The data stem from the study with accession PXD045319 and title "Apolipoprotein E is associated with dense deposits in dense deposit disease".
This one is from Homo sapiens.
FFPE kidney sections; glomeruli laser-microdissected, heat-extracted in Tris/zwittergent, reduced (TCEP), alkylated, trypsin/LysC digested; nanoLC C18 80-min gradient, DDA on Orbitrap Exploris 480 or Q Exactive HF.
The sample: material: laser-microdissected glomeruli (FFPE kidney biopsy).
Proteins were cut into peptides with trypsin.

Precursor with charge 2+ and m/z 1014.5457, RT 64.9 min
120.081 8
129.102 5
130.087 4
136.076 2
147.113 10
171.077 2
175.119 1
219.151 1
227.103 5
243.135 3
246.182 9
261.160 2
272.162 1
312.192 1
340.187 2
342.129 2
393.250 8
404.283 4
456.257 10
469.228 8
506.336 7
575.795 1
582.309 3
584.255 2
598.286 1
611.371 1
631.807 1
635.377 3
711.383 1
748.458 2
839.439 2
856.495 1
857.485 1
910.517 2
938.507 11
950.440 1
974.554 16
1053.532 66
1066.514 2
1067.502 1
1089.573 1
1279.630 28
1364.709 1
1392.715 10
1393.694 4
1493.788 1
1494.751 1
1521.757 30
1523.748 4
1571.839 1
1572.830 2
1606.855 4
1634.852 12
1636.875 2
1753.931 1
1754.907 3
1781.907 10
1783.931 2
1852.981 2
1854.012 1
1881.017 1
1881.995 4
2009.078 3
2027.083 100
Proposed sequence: [Carbamyl]-SGLRPGTQVDPEIELFVK
Match confidence: highly likely
Modified residues: carbamylation on the N-terminus
Formula: C90H146N24O29
Theoretical neutral mass: 2027.0688 Da
Precursor mass error: +4.0 ppm
Share of listed intensity explained: 19%
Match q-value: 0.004
Source protein: Chloride intracellular channel protein 2 (CLIC2, O15247)
Measured neutral mass: 2027.077 Da
Interpreted peaks: 120.081 is immonium F | 129.102 is y1-H2O | 130.087 is y1-NH3 | 147.113 is y1 | 246.182 is y2 | 393.250 is y3 | 506.336 is y4 | 631.807 is b12-H2O^2 | 635.377 is y5 | 748.458 is y6 | 974.554 is y8 | 1089.573 is y9 | 1393.694 is b13 | 1571.839 is y14 | 1572.830 is y14 iso1 | 1881.017 is y17-NH3 | 1881.995 is b17